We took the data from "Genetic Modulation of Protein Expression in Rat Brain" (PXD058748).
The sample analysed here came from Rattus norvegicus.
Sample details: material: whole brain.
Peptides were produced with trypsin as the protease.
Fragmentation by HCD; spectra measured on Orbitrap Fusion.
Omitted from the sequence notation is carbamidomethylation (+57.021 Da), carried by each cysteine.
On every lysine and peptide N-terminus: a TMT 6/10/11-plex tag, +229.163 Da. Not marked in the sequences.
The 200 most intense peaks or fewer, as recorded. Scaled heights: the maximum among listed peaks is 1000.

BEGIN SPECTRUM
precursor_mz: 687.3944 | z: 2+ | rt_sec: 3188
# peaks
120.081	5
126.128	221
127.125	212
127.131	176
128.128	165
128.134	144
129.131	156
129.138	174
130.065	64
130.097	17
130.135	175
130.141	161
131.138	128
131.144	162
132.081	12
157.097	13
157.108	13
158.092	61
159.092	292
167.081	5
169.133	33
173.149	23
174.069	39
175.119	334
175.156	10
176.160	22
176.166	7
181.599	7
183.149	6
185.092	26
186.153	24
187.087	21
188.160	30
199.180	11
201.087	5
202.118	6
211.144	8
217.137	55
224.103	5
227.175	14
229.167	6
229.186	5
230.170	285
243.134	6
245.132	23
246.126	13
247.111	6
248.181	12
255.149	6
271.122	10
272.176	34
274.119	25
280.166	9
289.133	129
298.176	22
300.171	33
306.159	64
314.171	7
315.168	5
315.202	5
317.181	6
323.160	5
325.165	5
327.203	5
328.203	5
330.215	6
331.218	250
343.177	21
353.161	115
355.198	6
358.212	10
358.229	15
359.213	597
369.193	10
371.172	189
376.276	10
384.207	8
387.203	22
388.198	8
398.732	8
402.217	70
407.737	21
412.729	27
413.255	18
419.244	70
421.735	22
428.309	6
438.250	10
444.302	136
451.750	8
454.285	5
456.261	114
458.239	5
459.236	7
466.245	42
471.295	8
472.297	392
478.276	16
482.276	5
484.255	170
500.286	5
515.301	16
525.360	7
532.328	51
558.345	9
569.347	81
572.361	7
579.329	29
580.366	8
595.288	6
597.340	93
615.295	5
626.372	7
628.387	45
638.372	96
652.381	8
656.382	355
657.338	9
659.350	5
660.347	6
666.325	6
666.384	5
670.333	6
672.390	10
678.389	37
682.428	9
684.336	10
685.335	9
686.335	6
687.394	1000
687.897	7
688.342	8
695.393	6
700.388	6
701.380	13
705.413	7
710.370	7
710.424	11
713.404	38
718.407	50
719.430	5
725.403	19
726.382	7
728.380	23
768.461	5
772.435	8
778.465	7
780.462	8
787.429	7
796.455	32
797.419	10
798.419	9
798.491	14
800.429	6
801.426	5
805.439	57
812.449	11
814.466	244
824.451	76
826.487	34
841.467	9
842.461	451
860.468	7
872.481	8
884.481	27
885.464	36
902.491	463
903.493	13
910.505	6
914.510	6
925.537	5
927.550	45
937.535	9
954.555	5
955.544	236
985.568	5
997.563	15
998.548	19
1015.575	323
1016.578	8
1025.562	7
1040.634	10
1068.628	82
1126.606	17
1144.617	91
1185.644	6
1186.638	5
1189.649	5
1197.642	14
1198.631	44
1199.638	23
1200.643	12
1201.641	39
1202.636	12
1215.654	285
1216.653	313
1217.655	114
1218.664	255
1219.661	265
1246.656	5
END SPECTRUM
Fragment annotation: 126.128: reporter ion, 127.125: reporter ion, 127.131: reporter ion, 128.128: reporter ion, 128.134: reporter ion, 129.131: reporter ion, 129.138: reporter ion, 130.135: reporter ion, 130.141: reporter ion, 131.138: reporter ion, 131.144: reporter ion, 157.097: int(PS-CO), 157.108: y1-H2O, 158.092: y1-NH3, 159.092: Imm-W, 167.081: int(PS-H2O), 175.119: y1, 183.149: int(LP-CO), 185.092: int(PS), 199.180: int(IL-CO), 211.144: int(LP), 217.137: int(LM-CO), 227.175: int(IL), 230.170: tag ion, 245.132: int(LM), 246.126: int(SW-CO), 272.176: int(WI-CO), 274.119: int(SW), 280.166: int(LPS-H2O), 289.133: y2-NH3, 298.176: int(LPS), 300.171: int(WI), 306.159: y2, 331.218: a1, 353.161: int(PSW-H2O), 359.213: b1, 369.193: int(SWI-H2O), 371.172: int(PSW), 387.203: int(SWI), 402.217: y3-NH3, 413.255: int(WIL), 419.244: y3, 444.302: a2, 451.750: y7++, 454.285: b2-H2O, 472.297: b2, 484.255: int(LPSW), 500.286: int(SWIL), 515.301: y4-NH3, 532.328: y4, 569.347: b3, 597.340: int(PSWIL), 628.387: a4, 638.372: b4-H2O, 656.382: b4, 678.389: p-H2O++, 687.394: p++, 687.897: p++ 13C, 701.380: y5-NH3, 718.407: y5, 728.380: int(PSWILM), 787.429: y6-H2O, 805.439: y6, 814.466: a5, 824.451: b5-H2O, 842.461: b5, 884.481: y7-H2O, 885.464: y7-NH3, 902.491: y7, 903.493: y7 13C, 927.550: a6, 937.535: b6-H2O, 955.544: b6, 997.563: y8-H2O, 998.548: y8-NH3, 1015.575: y8, 1016.578: y8 13C, 1040.634: a7, 1068.628: b7
Candidates, best first: {"ELPSWILMR": "99%"}
Mods: only the fixed ones | Formula: C61[13C]4H105N14[15N]O15S | Calculated monoisotopic mass: 1372.7740 Da | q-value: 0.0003 | Observed mass: 1372.774 Da